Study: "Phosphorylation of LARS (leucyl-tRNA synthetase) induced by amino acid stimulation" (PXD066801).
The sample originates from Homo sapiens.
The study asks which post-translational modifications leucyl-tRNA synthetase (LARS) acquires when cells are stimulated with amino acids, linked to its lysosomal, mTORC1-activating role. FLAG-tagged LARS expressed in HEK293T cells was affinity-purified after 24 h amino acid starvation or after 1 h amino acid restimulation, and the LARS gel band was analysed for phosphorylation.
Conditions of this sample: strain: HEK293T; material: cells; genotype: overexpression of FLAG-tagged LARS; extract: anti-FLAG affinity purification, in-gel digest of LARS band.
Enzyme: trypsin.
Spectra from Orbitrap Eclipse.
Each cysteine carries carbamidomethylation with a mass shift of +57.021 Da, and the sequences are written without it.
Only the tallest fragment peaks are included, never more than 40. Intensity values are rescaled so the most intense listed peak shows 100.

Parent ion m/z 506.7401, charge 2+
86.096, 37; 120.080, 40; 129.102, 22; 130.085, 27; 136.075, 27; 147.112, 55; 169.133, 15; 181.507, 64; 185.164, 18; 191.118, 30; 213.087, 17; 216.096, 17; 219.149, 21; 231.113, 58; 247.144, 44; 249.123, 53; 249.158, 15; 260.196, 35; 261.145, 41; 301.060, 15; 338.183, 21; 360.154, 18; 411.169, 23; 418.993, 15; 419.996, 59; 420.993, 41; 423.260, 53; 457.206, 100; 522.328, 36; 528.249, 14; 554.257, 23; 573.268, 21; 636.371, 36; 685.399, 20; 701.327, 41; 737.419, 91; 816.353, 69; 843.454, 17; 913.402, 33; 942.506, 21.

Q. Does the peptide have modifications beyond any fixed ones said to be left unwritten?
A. No, none.

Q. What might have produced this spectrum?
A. VPDFSEYR
P(correct): 0.99

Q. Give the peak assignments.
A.
457.21  y7++
816.35  y6
701.33  y5
120.08  imm F
913.40  y7
136.08  imm Y
554.26  y4
338.18  y2
360.15  int. PDF
169.13  a2
528.25  b5-H2O
Likely also present: EFTNVYIK, charge 2, m/z 507.27; its peaks: y1 147.11, y2 260.20, y3 423.26, y4 522.33, y5 636.37, y6 737.42